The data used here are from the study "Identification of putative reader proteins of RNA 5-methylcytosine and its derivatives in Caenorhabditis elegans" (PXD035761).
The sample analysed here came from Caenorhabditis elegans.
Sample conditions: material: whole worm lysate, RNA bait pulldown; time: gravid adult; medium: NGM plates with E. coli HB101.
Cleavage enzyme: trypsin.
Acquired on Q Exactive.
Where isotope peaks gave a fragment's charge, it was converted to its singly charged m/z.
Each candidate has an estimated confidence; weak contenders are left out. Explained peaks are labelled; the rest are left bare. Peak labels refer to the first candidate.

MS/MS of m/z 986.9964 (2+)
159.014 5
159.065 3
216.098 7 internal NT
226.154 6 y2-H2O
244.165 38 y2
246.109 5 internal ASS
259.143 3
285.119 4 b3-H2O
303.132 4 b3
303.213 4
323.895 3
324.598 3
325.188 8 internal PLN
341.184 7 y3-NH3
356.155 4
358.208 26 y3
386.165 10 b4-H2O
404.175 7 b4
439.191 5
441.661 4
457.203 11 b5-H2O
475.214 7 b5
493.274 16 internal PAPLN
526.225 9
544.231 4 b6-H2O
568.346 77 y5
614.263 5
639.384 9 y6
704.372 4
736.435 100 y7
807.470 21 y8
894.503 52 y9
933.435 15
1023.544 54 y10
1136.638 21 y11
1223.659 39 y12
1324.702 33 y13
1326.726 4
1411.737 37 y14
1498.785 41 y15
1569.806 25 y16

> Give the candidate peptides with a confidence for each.
TSNTASSTSLESAPAPLNPK
Assignment confidence: very high

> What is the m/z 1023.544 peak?
m/z 1023.544 is due to y10, that is, the last 10 residues (ESAPAPLNPK), charge 1+.

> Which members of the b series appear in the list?
b3, b4 and b5.

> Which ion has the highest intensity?
m/z 736.435, ion y7, the last 7 residues (PAPLNPK), charge 1+.

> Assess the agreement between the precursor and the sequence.
The theoretical m/z is 986.9947, which gives an error of +1.7 ppm.